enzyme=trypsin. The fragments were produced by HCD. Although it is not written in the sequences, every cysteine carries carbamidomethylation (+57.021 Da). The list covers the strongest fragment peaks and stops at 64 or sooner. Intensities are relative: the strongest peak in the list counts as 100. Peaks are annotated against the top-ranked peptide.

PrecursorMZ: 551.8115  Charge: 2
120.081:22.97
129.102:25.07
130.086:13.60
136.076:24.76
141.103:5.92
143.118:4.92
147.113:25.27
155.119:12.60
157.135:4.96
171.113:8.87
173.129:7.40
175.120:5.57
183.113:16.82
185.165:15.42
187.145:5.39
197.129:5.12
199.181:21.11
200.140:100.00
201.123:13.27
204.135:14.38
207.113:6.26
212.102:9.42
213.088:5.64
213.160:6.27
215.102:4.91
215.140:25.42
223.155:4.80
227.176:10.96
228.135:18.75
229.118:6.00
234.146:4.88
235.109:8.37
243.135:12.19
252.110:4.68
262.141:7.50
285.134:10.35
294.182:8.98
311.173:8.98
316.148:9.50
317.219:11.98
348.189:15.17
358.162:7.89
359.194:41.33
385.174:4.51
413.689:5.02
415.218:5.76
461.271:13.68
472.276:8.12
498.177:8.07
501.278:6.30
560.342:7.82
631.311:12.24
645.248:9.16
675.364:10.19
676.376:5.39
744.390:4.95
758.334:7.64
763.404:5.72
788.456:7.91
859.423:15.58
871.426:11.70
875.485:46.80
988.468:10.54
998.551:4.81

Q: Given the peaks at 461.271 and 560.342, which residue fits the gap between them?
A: That is a gap of 99.071, so it matches valine (V) (residue mass 99.068).

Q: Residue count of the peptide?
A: Its length is 10 residues.

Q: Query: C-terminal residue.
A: K, lysine.

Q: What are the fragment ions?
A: 200.140 -> a2, 875.485 -> y8, 147.113 -> y1, 129.102 -> y1-H2O, 228.135 -> b2, 348.189 -> y3, 461.271 -> y4, 130.086 -> y1-NH3, 675.364 -> y6, 316.148 -> internal-SLD, 788.456 -> y7, 560.342 -> y5, 415.218 -> internal-SLDV, 234.146 -> y2

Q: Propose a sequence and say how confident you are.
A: NISLDVLNSK (very strong, 99%)
Likely co-fragmented peptide: IEDISSYFK, 2+, precursor 551.28. Ions: 243.135 -> b2, 294.182 -> y2, 358.162 -> b3, 631.311 -> y5, 744.390 -> y6, 859.423 -> y7, 988.468 -> y8